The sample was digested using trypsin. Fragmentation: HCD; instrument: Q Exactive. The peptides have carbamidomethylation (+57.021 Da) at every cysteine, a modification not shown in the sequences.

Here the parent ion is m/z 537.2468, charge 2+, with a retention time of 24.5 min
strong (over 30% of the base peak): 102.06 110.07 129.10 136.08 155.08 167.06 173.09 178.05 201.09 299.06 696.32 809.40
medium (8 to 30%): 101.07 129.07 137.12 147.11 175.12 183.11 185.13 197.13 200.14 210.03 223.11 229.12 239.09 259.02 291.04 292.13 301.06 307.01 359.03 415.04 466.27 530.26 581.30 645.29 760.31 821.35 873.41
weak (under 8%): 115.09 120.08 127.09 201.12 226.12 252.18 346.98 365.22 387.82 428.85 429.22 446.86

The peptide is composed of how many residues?
It has 9 residues.

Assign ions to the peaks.
185.13 → y1
429.22 → y3
530.26 → y4
645.29 → y5
760.31 → y6
873.41 → y7
201.09 → b2
365.22 → y3-CH4SO
466.27 → y4-CH4SO
581.30 → y5-CH4SO
696.32 → y6-CH4SO
173.09 → a2
102.06 → imm(E)

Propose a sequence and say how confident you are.
AELDDTPM[+15.9949]R[+10.0083], probability 99%

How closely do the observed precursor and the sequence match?
We calculate m/z 537.2440, so the error is +5.2 ppm.

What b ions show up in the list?
b2.